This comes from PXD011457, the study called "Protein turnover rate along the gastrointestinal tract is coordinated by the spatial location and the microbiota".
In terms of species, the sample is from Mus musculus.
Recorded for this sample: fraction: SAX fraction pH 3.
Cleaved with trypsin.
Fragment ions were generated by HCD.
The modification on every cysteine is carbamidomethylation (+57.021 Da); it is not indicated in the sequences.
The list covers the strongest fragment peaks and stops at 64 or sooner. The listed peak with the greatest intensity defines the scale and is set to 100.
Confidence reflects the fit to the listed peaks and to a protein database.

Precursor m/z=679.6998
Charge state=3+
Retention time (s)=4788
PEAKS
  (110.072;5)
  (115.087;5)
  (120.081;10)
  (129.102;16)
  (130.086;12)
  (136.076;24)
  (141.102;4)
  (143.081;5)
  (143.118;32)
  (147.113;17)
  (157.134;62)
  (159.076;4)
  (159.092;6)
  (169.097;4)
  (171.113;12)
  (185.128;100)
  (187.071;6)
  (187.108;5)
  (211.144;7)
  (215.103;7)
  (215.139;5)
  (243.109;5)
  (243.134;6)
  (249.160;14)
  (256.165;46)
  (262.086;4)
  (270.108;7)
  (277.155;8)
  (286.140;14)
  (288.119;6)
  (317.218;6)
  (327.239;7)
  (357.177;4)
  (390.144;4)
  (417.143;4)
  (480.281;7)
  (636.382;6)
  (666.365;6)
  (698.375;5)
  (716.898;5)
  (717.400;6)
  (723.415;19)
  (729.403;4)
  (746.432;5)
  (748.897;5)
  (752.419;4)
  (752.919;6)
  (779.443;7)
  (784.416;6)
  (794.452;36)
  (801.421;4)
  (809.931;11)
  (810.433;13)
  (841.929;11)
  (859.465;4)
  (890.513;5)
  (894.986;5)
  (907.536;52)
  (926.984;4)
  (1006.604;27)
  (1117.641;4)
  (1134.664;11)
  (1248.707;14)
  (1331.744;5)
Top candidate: LAAVDATM(+15.99)NQVLASRYGIK
Conf.: 0.99
Modifications: oxidation on M8; Calculated mass: 2036.0725 Da; Error: +2.5 ppm; Explained intensity: 86%; Cleavages seen: 16 of 18; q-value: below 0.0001
Fragment matches: {"147.11": "y(1)", "317.22": "y(3)", "480.28": "y(4)", "636.38": "y(5)", "723.42": "y(6)", "794.45": "y(7)", "907.54": "y(8)", "1006.60": "y(9)", "1134.66": "y(10)", "1248.71": "y(11)", "698.38": "y(12)++", "748.90": "y(13)++", "784.42": "y(14)++", "841.93": "y(15)++", "926.98": "y(17)++", "185.13": "b(2)", "256.17": "b(3)", "129.10": "y(1)-H2O", "130.09": "y(1)-NH3", "890.51": "y(8)-NH3", "1117.64": "y(10)-NH3", "1331.74": "y(12)-CH4SO", "716.90": "y(13)-CH4SO++", "752.42": "y(14)-CH4SO++", "809.93": "y(15)-CH4SO++", "894.99": "y(17)-CH4SO++", "157.13": "a(2)", "115.09": "internal-AA-CO", "143.08": "internal-AA", "143.12": "internal-AV-CO", "159.08": "internal-AS", "171.11": "internal-AV", "187.07": "internal-DA", "187.11": "internal-VD-CO", "215.10": "internal-VD", "243.11": "internal-NQ", "262.09": "internal-M(+15.99)N", "270.11": "internal-DAT-H2O", "286.14": "internal-AVD", "288.12": "internal-DAT", "357.18": "internal-AAVD", "390.14": "internal-M(+15.99)NQ", "136.08": "Imm-Y", "717.40": "y(13)-CH4SO++ 13C", "752.92": "y(14)-CH4SO++ 13C", "810.43": "y(15)-CH4SO++ 13C"}